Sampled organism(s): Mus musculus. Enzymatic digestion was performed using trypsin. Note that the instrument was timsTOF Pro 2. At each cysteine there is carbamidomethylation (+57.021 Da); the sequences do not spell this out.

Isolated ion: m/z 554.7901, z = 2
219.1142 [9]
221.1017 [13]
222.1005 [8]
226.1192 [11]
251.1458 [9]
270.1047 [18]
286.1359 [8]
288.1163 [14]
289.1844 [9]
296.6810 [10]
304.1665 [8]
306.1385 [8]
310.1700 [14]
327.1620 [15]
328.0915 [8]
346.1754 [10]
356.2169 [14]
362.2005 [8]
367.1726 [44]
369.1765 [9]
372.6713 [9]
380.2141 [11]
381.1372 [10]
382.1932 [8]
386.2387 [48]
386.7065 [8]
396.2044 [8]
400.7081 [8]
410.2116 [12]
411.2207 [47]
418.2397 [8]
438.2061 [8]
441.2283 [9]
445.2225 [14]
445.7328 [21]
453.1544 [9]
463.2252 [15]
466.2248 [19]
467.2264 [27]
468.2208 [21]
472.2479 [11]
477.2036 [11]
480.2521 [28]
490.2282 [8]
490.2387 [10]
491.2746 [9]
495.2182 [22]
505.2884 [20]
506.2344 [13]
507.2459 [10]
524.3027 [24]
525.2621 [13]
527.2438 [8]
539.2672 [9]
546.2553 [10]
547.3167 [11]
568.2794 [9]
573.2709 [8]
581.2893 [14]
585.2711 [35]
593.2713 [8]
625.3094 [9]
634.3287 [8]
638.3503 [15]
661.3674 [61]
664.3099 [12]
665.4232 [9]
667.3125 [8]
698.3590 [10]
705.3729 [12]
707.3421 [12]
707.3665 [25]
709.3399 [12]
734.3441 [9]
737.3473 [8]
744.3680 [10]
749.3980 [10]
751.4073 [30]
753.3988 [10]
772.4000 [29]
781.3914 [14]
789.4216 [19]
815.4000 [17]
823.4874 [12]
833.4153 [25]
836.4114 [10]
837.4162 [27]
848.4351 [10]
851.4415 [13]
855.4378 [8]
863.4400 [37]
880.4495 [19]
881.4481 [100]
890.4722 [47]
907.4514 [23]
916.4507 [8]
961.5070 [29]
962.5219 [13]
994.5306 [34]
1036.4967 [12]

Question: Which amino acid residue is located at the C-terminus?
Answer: K (lysine).

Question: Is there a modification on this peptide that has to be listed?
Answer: Modifications to report: none.

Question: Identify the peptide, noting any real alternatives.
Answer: FATQHITYK (0.99)

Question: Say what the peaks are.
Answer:
219.1142 → b2
310.1700 → y2
367.1726 → int TQH
386.7065 → y6-17(2+)
411.2207 → y3
438.2061 → int ATQH
445.7328 → y7(2+)
472.2479 → y8-18(2+)
480.2521 → int TQHI
524.3027 → y4
585.2711 → b5
661.3674 → y5
698.3590 → b6
772.4000 → y6-17
781.3914 → b7-18
789.4216 → y6
890.4722 → y7
961.5070 → y8

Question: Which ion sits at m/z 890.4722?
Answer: The signal at m/z 890.4722 corresponds to y7, namely the last 7 residues (TQHITYK), charge 1+.

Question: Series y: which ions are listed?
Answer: y2, y3, y4, y5, y6, y7 and y8.

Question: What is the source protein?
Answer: Ear6 protein (Ear6, Q923L7), residues 34 to 42; the same sequence is also encoded elsewhere (other genes: 1).

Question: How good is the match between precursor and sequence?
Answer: The computed m/z is 554.7929; the error is therefore -5.1 ppm.